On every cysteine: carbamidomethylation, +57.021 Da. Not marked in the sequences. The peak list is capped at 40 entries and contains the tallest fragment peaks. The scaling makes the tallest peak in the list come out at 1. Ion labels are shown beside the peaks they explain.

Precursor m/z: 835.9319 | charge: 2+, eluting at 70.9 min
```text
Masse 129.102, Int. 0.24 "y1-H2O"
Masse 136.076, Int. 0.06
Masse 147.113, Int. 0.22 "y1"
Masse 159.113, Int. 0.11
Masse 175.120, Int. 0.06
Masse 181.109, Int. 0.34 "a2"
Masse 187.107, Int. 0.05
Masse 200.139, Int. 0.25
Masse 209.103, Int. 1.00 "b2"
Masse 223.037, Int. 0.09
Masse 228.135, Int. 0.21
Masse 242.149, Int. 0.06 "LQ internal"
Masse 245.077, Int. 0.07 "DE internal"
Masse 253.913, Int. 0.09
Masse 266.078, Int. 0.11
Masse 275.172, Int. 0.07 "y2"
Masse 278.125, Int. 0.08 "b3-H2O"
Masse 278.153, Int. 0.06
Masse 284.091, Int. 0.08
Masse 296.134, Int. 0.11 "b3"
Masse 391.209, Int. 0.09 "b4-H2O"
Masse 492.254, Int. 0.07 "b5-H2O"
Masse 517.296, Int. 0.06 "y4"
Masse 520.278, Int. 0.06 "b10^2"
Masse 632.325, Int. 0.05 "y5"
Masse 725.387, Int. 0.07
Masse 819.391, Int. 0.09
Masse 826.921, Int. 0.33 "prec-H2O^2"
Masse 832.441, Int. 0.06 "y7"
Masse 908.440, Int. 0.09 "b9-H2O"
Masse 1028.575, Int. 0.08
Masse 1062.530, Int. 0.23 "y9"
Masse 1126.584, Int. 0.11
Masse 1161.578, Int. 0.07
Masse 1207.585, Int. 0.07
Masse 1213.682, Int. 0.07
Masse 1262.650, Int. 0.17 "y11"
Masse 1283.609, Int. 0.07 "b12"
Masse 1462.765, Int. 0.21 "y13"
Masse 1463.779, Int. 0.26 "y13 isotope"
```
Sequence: HASITVTESIDELQK
How sure: 0.99
PTMs: none | Formula: C71H119N19O27 | Calculated monoisotopic mass: 1669.8523 Da | Precursor mass error: -1.8 ppm | Explained intensity: 69% | Bond coverage: 10 of 14 | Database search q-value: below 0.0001 | Protein: HNF-HNF class homeobox protein (Q0ZRG4) | Residues: 797-811 | Organism: Nematostella vectensis | Precursor neutral mass: 1669.849 Da

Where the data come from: The material is from Nematostella vectensis. The digesting enzyme was trypsin. Instrument = Q Exactive; fragmentation = HCD.